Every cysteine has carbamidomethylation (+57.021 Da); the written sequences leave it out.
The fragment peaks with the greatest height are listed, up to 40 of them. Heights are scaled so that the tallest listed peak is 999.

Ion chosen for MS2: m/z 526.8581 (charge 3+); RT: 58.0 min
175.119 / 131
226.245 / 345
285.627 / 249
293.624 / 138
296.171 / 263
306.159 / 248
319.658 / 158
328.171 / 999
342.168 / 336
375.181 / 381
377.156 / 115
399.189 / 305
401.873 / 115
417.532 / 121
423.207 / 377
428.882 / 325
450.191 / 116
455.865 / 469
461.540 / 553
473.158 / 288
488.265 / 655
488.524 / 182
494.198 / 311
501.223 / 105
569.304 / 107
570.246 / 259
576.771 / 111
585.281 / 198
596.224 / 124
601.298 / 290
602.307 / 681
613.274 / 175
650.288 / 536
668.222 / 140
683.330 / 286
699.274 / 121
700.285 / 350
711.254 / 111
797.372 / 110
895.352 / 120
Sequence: T[+79.9663]M[+15.9949]RNS[+79.9663]LNIS[+79.9663]MR
Assignment confidence: 0.99
Mods: phosphorylation on T1, oxidation on M2, phosphorylation on S5 and phosphorylation on S9
Backbone bonds with an ion: 6 of 10
Annotated peaks:
  175.119 y1
  293.624 y4++
  306.159 y2
  375.181 y3-H3PO4
  473.158 y3
  488.265 y4-H3PO4
  494.198 precursor-H3PO4+++
  501.223 b4-H3PO4
  576.771 y9-H3PO4++
  602.307 y5-H3PO4
  650.288 y10-H3PO4++
  668.222 b5-H3PO4
  699.274 y10++
  700.285 y5
  895.352 b7-H3PO4

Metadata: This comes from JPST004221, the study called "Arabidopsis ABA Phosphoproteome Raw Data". Material from Arabidopsis thaliana was analysed. Sample details: strain: Col-0; genotype: wild type; material: root; treatment: abscisic acid (ABA); dose: 50 µM; time: 0 min; extract: phosphopeptide enrichment (HAMMOC). The enzyme used for digestion was trypsin. The peptide ions were fragmented by HCD; the mass spectrometer was Q Exactive.